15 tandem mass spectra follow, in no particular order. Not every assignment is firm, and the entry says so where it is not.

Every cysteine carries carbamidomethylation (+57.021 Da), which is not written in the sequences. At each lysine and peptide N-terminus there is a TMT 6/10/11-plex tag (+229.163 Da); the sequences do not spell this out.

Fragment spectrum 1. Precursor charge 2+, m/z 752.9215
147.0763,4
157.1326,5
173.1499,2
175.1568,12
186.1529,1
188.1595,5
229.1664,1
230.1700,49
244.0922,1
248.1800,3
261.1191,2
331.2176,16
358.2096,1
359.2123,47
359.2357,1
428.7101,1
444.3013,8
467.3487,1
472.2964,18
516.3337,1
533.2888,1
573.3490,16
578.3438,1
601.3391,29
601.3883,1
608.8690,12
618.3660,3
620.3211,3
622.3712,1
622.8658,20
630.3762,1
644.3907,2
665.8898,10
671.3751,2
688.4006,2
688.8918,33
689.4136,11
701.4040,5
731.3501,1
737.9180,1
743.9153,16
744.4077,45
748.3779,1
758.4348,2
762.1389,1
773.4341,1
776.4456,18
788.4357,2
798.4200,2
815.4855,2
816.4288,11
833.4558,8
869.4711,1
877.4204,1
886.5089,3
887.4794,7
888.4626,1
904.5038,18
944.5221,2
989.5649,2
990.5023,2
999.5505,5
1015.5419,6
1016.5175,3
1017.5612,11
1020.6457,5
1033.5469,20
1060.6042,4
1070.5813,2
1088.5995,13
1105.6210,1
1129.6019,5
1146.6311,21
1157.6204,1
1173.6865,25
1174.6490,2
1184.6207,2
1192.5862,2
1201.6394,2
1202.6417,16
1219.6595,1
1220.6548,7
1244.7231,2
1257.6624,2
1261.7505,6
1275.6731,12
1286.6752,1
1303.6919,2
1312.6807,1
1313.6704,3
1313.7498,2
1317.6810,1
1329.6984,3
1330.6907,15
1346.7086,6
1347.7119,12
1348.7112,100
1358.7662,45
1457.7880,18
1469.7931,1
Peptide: EIEQSKANQ (prob. 99%)
Calculated monoisotopic mass: 1503.8299 Da; Taxon: Staphylococcus aureus; Precursor neutral mass: 1503.828 Da; Residues the ladder does not order: none
Annotation:
147.0763,y1+
261.1191,y2+
689.4136,y4+
776.4456,y5+
904.5038,y6+
1033.5469,y7+
1146.6311,y8+
359.2123,b1+
472.2964,b2+
601.3391,b3+
816.4288,b5+
1173.6865,b6+
1244.7231,b7+
622.8658,b7++
1358.7662,b8+
244.0922,y2-NH3+
758.4348,y5-H2O+
887.4794,y6-NH3+
1015.5419,y7-H2O+
1016.5175,y7-NH3+
1129.6019,y8-NH3+
798.4200,b5-H2O+
578.3438,b6-H2O++
671.3751,b8-NH3++
331.2176,a1+
444.3013,a2+
573.3490,a3+
788.4357,a5+
743.9153,prec-H2O++
744.4077,prec-NH3++
516.3337,internal SKA
630.3762,internal SKAN
644.3907,internal QSKA
230.1700,cleaved tag

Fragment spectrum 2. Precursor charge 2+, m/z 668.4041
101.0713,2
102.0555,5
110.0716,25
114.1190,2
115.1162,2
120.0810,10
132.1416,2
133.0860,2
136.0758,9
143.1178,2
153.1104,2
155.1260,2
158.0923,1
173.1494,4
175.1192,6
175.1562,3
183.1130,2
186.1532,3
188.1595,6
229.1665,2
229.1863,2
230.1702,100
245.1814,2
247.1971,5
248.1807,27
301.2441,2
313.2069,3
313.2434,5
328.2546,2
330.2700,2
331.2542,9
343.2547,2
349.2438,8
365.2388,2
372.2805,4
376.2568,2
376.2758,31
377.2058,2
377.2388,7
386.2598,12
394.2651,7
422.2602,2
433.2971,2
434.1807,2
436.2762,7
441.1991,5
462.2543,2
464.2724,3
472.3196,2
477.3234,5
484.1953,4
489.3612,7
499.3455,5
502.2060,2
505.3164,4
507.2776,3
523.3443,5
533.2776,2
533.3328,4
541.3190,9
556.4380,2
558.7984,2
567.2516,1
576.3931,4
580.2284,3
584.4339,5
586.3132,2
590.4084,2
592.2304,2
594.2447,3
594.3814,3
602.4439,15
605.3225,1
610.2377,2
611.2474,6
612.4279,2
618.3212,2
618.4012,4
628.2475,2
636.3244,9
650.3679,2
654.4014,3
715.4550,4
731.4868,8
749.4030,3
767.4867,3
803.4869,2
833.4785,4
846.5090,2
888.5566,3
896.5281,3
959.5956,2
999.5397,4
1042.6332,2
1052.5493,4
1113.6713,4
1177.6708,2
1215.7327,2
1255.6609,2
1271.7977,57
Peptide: M(+15.99)IDIIEK (prob. 90%)
Calculated monoisotopic mass: 1334.7885 Da; Taxon: Staphylococcus aureus; Precursor neutral mass: 1334.794 Da; Residues the ladder does not order: none
Annotation:
376.2758,y1+
505.3164,y2+
618.4012,y3+
731.4868,y4+
846.5090,y5+
959.5956,y6+
377.2058,b1+
541.3190,b3-CH4SO+
654.4014,b4-CH4SO+
767.4867,b5-CH4SO+
896.5281,b6-CH4SO+
102.0555,immonium E
230.1702,cleaved tag

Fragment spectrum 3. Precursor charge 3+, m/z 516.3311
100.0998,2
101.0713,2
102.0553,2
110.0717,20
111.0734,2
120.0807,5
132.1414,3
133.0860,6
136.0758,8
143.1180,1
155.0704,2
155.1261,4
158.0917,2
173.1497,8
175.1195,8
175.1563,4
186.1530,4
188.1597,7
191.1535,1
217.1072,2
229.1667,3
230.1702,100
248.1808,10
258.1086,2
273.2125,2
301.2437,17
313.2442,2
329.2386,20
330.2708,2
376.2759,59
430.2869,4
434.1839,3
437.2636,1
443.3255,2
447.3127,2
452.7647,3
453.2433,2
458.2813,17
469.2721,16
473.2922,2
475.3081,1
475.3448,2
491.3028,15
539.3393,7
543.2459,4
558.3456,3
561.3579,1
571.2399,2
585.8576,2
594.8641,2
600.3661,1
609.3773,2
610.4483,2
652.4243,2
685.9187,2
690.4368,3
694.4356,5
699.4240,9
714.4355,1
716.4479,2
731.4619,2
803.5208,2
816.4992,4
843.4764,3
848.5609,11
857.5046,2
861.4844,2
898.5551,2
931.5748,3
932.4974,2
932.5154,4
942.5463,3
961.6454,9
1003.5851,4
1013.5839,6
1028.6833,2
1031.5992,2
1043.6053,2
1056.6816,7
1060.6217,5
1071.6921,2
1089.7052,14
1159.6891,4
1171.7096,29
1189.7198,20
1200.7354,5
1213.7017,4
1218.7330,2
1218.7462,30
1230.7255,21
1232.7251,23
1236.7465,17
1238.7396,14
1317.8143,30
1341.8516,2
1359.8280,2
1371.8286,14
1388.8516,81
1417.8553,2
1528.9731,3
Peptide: VEQIKDK (prob. 99%)
Calculated monoisotopic mass: 1545.9699 Da; Taxon: Staphylococcus aureus; Precursor neutral mass: 1545.971 Da; Residues the ladder does not order: none
Annotation:
376.2759,y1+
491.3028,y2+
848.5609,y3+
961.6454,y4+
1089.7052,y5+
1218.7462,y6+
329.2386,b1+
458.2813,b2+
699.4240,b4+
1056.6816,b5+
1171.7096,b6+
473.2922,y2-H2O+
1071.6921,y5-H2O+
1200.7354,y6-H2O+
301.2437,a1+
430.2869,a2+
558.3456,a3+
1028.6833,a5+
714.4355,internal QIKD
101.0713,immonium Q
102.0553,immonium E
230.1702,cleaved tag

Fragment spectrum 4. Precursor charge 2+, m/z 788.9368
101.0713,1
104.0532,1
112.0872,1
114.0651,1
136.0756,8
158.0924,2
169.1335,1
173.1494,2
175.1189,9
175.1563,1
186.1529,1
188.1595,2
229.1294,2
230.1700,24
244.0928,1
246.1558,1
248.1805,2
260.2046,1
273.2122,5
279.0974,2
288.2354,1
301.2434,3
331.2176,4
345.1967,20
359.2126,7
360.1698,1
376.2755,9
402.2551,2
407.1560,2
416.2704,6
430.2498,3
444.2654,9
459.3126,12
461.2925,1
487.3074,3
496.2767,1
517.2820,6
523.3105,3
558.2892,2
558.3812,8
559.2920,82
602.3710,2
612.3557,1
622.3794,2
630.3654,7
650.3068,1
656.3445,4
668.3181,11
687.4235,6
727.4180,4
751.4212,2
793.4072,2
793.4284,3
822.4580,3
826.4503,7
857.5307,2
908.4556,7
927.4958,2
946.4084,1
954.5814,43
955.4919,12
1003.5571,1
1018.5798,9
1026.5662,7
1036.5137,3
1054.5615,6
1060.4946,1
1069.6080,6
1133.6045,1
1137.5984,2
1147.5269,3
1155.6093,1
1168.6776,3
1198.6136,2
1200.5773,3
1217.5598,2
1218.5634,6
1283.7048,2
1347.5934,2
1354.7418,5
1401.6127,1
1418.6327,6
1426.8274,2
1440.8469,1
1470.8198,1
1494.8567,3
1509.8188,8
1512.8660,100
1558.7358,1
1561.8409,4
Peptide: DVDPVAEVM(+15.99)K (prob. 99%)
Calculated monoisotopic mass: 1575.8584 Da; Taxon: Staphylococcus aureus; Precursor neutral mass: 1575.859 Da; Residues the ladder does not order: none
Annotation:
376.2755,y1+
523.3105,y2+
622.3794,y3+
751.4212,y4+
822.4580,y5+
1018.5798,y7+
1133.6045,y8+
345.1967,b1+
444.2654,b2+
559.2920,b3+
656.3445,b4+
826.4503,b6+
955.4919,b7+
1054.5615,b8+
459.3126,y2-CH4SO+
558.3812,y3-CH4SO+
687.4235,y4-CH4SO+
857.5307,y6-CH4SO+
954.5814,y7-CH4SO+
1069.6080,y8-CH4SO+
1168.6776,y9-CH4SO+
1137.5984,b9-CH4SO+
416.2704,a2+
927.4958,a7+
1026.5662,a8+
496.2767,internal PVAEV
104.0532,immonium M
230.1700,cleaved tag

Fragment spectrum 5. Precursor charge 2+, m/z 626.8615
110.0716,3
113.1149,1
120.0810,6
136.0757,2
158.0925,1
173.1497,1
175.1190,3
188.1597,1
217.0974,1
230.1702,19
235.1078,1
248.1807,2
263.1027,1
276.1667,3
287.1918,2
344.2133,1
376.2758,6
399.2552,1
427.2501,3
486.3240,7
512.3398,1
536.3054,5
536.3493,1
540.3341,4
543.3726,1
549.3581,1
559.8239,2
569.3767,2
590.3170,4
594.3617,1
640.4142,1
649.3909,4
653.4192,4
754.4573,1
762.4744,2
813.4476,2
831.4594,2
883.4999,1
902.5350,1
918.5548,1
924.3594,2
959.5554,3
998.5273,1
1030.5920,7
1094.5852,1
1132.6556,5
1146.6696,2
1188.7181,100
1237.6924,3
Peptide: GGM(+15.99)ILCK (prob. 90%)
Calculated monoisotopic mass: 1251.7085 Da; Taxon: Staphylococcus aureus; Precursor neutral mass: 1251.708 Da; Residues the ladder does not order: none
Annotation:
376.2758,y1+
536.3054,y2+
649.3909,y3+
762.4744,y4+
287.1918,b1+
344.2133,b2+
902.5350,y6-CH4SO+
427.2501,b3-CH4SO+
540.3341,b4-CH4SO+
653.4192,b5-CH4SO+
813.4476,b6-CH4SO+
230.1702,cleaved tag

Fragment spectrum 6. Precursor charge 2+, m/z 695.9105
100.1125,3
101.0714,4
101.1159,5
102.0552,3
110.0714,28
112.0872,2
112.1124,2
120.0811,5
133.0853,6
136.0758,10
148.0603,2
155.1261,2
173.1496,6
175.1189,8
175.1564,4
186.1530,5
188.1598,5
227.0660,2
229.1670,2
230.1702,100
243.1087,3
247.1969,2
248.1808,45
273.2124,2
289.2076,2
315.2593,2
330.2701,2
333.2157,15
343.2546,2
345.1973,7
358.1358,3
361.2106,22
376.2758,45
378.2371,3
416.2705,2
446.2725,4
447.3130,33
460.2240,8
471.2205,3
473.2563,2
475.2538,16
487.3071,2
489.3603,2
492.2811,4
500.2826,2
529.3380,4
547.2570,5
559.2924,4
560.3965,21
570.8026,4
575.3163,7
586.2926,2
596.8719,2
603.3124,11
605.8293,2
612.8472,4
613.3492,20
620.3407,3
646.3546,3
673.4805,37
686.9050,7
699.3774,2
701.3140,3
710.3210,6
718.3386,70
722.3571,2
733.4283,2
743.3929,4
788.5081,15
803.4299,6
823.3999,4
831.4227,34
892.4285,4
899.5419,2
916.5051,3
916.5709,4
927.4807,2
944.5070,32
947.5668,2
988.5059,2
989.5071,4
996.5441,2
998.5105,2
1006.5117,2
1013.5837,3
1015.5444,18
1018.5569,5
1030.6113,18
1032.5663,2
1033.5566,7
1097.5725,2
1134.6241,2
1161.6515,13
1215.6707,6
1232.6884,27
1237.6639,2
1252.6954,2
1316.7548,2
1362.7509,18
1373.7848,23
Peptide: MNQDLLAK (prob. 99%)
Calculated monoisotopic mass: 1389.8056 Da; Taxon: Staphylococcus aureus; Precursor neutral mass: 1389.806 Da; Residues the ladder does not order: none
Annotation:
376.2758,y1+
447.3130,y2+
560.3965,y3+
673.4805,y4+
788.5081,y5+
916.5709,y6+
1030.6113,y7+
361.2106,b1+
475.2538,b2+
603.3124,b3+
718.3386,b4+
831.4227,b5+
944.5070,b6+
1015.5444,b7+
899.5419,y6-NH3+
1013.5837,y7-NH3+
701.3140,b4-NH3+
927.4807,b6-NH3+
998.5105,b7-NH3+
333.2157,a1+
575.3163,a3+
803.4299,a5+
686.9050,prec-H2O++
243.1087,internal NQ
358.1358,internal NQD
471.2205,internal NQDL
101.0714,immonium Q
230.1702,cleaved tag

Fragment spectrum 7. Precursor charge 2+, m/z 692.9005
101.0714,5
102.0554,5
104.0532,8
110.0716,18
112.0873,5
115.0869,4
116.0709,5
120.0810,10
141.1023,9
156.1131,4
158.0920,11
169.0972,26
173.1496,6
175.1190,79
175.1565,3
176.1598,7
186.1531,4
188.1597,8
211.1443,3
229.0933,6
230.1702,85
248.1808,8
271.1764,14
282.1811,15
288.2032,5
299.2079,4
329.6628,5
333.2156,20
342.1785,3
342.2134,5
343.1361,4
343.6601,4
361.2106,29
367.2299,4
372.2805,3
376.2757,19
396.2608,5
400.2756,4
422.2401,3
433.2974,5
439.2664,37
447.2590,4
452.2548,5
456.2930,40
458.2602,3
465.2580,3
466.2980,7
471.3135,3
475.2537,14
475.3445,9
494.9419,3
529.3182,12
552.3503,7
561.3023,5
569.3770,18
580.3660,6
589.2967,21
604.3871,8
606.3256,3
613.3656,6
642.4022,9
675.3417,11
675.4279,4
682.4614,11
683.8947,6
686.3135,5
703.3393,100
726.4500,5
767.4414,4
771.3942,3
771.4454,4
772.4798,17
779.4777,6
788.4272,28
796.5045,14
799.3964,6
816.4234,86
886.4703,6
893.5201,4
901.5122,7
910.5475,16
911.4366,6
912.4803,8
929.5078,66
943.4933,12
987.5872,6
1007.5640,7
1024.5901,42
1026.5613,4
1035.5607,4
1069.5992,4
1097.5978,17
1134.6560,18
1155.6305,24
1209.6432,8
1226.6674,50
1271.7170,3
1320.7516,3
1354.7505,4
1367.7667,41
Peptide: MNNNILPAIR (prob. 99%)
Calculated monoisotopic mass: 1383.7859 Da; Taxon: Staphylococcus aureus; Precursor neutral mass: 1383.786 Da; Residues the ladder does not order: none
Annotation:
175.1190,y1+
288.2032,y2+
456.2930,y4+
569.3770,y5+
682.4614,y6+
796.5045,y7+
910.5475,y8+
1024.5901,y9+
361.2106,b1+
475.2537,b2+
589.2967,b3+
703.3393,b4+
816.4234,b5+
929.5078,b6+
1026.5613,b7+
1097.5978,b8+
158.0920,y1-NH3+
271.1764,y2-NH3+
342.2134,y3-NH3+
439.2664,y4-NH3+
552.3503,y5-NH3+
779.4777,y7-NH3+
893.5201,y8-NH3+
1007.5640,y9-NH3+
686.3135,b4-NH3+
799.3964,b5-NH3+
912.4803,b6-NH3+
333.2156,a1+
447.2590,a2+
561.3023,a3+
675.3417,a4+
788.4272,a5+
901.5122,a6+
1069.5992,a8+
683.8947,prec-H2O++
141.1023,internal PA-CO
169.0972,internal PA
211.1443,internal LP
229.0933,internal NN
282.1811,internal LPA
342.1785,internal NNI
343.1361,internal NNN
104.0532,immonium M
112.0873,immonium R-NH3
230.1702,cleaved tag

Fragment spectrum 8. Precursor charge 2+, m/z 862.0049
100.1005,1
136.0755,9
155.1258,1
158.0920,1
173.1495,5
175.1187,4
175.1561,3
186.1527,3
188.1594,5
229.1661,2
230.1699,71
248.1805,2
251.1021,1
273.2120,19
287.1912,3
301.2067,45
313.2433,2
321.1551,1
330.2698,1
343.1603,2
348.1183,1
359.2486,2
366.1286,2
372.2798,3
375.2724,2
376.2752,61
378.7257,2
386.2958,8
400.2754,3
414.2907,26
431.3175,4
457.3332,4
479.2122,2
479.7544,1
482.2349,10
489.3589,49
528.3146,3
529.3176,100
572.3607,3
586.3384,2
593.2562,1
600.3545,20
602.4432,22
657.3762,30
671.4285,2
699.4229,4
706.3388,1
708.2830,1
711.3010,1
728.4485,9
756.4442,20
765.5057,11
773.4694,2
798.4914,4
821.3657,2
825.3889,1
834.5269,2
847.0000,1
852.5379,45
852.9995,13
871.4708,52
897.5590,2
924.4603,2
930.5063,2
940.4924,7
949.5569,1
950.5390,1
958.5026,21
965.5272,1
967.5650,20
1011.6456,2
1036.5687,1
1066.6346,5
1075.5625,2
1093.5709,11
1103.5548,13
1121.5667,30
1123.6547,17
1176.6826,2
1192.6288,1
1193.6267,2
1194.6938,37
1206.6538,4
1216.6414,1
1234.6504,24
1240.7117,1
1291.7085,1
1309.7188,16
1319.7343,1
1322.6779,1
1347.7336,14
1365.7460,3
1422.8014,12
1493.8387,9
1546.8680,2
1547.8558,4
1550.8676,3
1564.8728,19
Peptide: ALDAGVDSYILK (prob. 99%)
Calculated monoisotopic mass: 1721.9969 Da; Taxon: Staphylococcus aureus; Precursor neutral mass: 1721.995 Da; Residues the ladder does not order: none
Annotation:
376.2752,y1+
489.3589,y2+
602.4432,y3+
765.5057,y4+
852.5379,y5+
967.5650,y6+
1066.6346,y7+
1123.6547,y8+
1194.6938,y9+
1309.7188,y10+
1422.8014,y11+
301.2067,b1+
414.2907,b2+
529.3176,b3+
600.3545,b4+
657.3762,b5+
756.4442,b6+
871.4708,b7+
958.5026,b8+
1121.5667,b9+
1234.6504,b10+
1347.7336,b11+
359.2486,y1-NH3+
834.5269,y5-H2O+
949.5569,y6-H2O+
950.5390,y6-NH3+
1176.6826,y9-H2O+
1291.7085,y10-H2O+
940.4924,b8-H2O+
1103.5548,b9-H2O+
1216.6414,b10-H2O+
273.2120,a1+
386.2958,a2+
572.3607,a4+
728.4485,a6+
930.5063,a8+
1093.5709,a9+
1206.6538,a10+
1319.7343,a11+
852.9995,prec-H2O++
251.1021,internal SY
343.1603,internal DAGV
348.1183,internal DSY-H2O
366.1286,internal DSY
479.2122,internal DSYI
136.0755,immonium Y
230.1699,cleaved tag

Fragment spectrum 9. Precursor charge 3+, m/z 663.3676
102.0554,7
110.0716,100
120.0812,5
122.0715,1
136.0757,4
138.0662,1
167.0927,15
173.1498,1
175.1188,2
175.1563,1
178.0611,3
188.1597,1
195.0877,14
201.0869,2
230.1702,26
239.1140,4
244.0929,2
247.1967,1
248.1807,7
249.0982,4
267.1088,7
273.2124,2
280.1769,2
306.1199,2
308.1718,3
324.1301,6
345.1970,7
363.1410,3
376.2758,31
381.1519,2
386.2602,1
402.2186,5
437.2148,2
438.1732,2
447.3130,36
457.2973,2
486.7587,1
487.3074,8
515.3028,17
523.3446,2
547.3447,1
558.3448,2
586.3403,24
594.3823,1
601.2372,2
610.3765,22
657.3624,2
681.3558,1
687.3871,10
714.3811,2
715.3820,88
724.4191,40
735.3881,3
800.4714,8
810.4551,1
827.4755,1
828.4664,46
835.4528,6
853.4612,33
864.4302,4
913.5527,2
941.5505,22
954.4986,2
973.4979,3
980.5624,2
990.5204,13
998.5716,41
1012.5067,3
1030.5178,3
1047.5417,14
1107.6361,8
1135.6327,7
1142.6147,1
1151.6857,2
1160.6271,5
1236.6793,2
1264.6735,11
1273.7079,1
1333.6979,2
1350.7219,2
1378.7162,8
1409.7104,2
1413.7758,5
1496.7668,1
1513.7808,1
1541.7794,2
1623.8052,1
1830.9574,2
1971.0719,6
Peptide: DGIAEILGHENYAK (prob. 99%)
Calculated monoisotopic mass: 1987.0780 Da; Precursor neutral mass: 1987.081 Da; Residues the ladder does not order: none
Annotation:
376.2758,y1+
447.3130,y2+
610.3765,y3+
724.4191,y4+
853.4612,y5+
990.5204,y6+
1047.5417,y7+
1160.6271,y8+
1273.7079,y9+
345.1970,b1+
402.2186,b2+
515.3028,b3+
586.3403,b4+
715.3820,b5+
828.4664,b6+
941.5505,b7+
998.5716,b8+
1135.6327,b9+
1264.6735,b10+
1378.7162,b11+
1541.7794,b12+
835.4528,y5-H2O+
973.4979,y6-NH3+
486.7587,y6-H2O++
1030.5178,y7-NH3+
1142.6147,y8-H2O+
810.4551,b6-H2O+
980.5624,b8-H2O+
487.3074,a3+
558.3448,a4+
687.3871,a5+
800.4714,a6+
913.5527,a7+
1107.6361,a9+
1236.6793,a10+
1350.7219,a11+
1513.7808,a12+
657.3624,prec-H2O+++
167.0927,internal GH-CO
195.0877,internal GH
201.0869,internal AE
239.1140,internal HE-CO
244.0929,internal EN
249.0982,internal HE-H2O
267.1088,internal HE
306.1199,internal GHE-H2O
308.1718,internal LGH
324.1301,internal GHE
363.1410,internal HEN-H2O
381.1519,internal HEN
437.2148,internal LGHE
438.1732,internal GHEN
102.0554,immonium E
110.0716,immonium H
136.0757,immonium Y
230.1702,cleaved tag

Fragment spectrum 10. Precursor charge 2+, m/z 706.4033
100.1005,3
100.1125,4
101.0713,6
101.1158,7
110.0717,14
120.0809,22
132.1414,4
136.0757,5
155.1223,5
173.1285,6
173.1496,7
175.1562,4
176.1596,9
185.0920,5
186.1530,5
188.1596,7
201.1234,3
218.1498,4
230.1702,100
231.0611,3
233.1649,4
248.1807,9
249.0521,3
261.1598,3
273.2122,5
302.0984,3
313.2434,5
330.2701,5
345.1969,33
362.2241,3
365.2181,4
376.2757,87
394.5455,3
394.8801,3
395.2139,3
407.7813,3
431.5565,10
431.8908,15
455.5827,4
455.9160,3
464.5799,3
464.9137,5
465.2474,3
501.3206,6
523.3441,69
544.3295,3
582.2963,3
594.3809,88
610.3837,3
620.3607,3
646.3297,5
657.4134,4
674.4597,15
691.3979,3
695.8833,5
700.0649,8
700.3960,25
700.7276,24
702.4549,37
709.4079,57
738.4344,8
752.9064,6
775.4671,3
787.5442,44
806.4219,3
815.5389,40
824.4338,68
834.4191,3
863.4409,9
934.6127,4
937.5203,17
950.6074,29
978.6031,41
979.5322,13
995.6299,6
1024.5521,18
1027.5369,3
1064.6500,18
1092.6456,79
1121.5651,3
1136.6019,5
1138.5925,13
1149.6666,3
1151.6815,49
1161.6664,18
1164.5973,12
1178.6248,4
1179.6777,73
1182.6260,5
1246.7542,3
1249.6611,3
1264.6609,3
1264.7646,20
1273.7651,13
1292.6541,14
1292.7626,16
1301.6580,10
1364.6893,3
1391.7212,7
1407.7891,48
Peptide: unidentified
Precursor neutral mass: 1410.792 Da

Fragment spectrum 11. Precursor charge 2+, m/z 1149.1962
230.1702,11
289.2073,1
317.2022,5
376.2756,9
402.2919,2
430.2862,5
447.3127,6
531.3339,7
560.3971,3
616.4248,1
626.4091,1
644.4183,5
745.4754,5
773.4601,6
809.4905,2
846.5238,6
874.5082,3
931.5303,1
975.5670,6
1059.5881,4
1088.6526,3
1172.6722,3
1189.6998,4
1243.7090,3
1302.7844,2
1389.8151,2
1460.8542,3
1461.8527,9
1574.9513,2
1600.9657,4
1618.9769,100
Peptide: no reliable match
Precursor neutral mass: 2296.378 Da

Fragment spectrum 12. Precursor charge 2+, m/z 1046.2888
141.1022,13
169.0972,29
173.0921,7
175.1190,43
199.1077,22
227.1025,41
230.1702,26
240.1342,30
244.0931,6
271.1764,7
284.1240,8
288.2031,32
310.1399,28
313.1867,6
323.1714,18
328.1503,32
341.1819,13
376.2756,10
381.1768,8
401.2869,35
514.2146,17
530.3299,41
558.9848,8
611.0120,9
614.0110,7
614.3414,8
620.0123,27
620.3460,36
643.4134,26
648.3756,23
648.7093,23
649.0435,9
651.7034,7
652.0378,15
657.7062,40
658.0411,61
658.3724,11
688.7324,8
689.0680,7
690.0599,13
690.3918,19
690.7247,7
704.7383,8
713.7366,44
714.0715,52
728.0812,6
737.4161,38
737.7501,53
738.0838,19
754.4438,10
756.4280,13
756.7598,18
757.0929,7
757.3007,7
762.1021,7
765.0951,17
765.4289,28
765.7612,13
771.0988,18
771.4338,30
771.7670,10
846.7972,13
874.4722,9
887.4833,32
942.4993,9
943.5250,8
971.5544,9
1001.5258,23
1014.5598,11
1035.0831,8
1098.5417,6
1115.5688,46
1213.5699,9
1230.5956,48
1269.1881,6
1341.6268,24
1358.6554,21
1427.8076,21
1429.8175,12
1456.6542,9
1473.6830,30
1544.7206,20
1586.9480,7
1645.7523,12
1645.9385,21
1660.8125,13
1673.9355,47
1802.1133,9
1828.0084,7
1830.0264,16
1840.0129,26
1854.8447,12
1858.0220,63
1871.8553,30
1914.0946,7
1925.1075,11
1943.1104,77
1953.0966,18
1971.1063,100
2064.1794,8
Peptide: unknown
Precursor neutral mass: 2090.563 Da

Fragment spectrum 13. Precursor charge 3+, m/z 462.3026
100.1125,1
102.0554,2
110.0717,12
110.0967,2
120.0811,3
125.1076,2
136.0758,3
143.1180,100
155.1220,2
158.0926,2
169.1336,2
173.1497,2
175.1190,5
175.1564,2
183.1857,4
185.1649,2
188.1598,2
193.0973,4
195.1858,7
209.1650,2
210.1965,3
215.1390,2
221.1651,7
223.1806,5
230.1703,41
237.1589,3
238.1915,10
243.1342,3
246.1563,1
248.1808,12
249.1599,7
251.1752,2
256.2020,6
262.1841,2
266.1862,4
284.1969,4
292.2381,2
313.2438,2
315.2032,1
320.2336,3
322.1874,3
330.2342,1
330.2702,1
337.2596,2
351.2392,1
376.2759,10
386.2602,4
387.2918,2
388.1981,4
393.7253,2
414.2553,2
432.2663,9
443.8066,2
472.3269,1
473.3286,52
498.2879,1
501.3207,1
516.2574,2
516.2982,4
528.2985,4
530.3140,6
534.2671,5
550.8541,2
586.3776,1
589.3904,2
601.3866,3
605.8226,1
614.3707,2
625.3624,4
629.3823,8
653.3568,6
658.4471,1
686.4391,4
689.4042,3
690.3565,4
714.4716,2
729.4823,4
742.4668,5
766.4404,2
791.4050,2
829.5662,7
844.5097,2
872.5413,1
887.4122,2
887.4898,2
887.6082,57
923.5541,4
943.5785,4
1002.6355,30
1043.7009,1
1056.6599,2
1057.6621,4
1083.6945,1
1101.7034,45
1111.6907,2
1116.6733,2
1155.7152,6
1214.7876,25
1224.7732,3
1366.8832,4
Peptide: unassigned
Precursor neutral mass: 1383.886 Da

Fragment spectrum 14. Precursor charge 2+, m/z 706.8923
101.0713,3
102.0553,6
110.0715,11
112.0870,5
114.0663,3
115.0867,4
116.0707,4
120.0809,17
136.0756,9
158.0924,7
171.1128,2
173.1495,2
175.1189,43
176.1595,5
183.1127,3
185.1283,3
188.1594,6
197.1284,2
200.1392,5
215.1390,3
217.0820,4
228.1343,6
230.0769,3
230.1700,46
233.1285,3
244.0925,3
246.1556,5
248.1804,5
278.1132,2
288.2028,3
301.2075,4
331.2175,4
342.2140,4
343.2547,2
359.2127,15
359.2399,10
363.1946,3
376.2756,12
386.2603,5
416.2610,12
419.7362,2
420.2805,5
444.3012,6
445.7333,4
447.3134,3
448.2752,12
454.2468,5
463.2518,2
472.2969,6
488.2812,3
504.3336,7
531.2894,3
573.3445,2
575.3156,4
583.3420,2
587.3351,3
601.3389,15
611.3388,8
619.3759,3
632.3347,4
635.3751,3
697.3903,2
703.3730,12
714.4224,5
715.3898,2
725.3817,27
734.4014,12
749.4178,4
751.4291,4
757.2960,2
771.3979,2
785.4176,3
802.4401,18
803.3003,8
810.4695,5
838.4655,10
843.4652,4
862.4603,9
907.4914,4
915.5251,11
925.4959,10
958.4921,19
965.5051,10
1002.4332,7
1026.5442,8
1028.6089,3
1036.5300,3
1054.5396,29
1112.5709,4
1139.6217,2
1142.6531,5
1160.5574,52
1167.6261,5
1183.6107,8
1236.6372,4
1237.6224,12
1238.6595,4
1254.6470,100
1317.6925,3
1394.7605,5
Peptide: none found
Precursor neutral mass: 1411.770 Da

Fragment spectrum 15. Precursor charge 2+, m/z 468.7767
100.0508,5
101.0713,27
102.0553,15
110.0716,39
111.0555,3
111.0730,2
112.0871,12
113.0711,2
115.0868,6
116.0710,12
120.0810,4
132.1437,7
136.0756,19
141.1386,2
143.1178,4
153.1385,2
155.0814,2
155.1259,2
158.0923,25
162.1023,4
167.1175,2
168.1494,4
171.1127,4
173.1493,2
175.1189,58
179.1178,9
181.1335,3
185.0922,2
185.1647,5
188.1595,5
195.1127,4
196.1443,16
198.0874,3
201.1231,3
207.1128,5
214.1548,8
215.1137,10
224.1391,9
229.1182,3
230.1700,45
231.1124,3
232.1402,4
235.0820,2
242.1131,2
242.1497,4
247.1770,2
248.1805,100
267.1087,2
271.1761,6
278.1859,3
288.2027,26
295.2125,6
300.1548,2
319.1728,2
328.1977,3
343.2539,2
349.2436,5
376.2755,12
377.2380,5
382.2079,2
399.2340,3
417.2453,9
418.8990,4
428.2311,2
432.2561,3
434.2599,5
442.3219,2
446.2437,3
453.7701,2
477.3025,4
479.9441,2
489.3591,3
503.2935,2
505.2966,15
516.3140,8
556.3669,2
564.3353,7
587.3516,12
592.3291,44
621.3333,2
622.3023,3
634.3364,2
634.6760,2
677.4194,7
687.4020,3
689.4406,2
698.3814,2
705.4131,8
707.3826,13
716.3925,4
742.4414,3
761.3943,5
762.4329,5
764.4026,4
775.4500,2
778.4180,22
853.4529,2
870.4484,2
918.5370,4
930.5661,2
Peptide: FGASIGR (prob. 65%)
Precursor neutral mass: 935.539 Da
Annotation:
175.1189,y1+
232.1402,y2+
432.2561,y4+
503.2935,y5+
377.2380,b1+
434.2599,b2+
505.2966,b3+
592.3291,b4+
705.4131,b5+
762.4329,b6+
158.0923,y1-NH3+
215.1137,y2-NH3+
328.1977,y3-NH3+
687.4020,b5-H2O+
349.2436,a1+
477.3025,a3+
564.3353,a4+
677.4194,a5+
112.0871,immonium R-NH3
120.0810,immonium F
230.1700,cleaved tag

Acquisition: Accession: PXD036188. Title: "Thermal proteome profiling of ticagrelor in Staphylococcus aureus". The sample is from Staphylococcus aureus. Peptides were generated by digestion with trypsin. Note that the instrument was Q Exactive.